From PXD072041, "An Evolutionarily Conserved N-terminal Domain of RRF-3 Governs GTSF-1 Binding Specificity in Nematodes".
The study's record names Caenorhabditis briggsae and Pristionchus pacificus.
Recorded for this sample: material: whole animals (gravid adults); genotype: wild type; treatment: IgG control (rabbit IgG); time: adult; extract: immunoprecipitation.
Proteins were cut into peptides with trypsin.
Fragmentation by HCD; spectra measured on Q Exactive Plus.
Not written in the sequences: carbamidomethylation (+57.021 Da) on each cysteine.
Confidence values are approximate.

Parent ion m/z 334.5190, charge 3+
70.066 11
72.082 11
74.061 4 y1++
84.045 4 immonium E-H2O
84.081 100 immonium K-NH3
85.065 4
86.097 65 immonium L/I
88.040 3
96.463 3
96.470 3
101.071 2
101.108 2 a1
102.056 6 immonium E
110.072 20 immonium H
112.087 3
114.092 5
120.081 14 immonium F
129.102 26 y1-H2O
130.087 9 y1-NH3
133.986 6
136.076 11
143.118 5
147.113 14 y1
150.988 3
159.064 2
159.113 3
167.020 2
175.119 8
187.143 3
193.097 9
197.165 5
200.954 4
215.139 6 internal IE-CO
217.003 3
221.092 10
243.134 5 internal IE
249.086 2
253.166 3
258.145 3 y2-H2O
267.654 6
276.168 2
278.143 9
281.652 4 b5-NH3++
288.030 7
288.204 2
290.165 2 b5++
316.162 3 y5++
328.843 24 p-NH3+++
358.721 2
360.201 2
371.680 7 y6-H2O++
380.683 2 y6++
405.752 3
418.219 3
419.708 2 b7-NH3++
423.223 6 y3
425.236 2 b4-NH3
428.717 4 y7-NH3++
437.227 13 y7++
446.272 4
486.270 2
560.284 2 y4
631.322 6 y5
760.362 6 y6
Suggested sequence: KIEAHFEK
Probability correct: 99%
Mods: none
Chemical formula: C46H72N12O13
Theoretical neutral mass: 1000.5342 Da
Precursor mass error: +1.0 ppm
Share of listed intensity explained: 68%
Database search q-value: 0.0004
Protein match: RNA helicase (WBGene00112279, A0A2A6B8J9)
Residues: 629-636
Species: Pristionchus pacificus
Order taken from the database: F6-E7